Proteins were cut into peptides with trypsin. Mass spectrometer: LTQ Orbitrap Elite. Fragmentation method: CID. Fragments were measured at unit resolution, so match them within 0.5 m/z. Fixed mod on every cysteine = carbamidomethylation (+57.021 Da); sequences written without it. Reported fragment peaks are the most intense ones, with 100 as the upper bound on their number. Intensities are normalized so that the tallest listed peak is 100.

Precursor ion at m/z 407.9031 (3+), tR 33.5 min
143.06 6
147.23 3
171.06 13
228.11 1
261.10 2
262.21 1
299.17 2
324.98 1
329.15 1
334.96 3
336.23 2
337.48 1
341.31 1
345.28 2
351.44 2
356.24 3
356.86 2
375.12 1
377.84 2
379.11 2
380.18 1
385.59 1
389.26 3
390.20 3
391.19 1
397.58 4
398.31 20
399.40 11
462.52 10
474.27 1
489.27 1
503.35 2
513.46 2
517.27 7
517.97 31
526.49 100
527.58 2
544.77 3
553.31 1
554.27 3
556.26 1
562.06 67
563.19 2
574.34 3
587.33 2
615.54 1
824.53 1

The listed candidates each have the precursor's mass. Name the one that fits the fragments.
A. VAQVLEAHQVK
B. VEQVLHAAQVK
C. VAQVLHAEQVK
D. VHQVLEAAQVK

C, peptide VAQVLHAEQVK. Count of matched b and y ions: 9 for A, 4 for B, 12 for C and 4 for D.

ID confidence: 0.99
Explained peaks:
y1	147.23
y5	574.34
y8++	462.52
y9++	526.49
y10++	562.06
b2	171.06
b3	299.17
b4	398.31
y9-H2O++	517.27
a2	143.06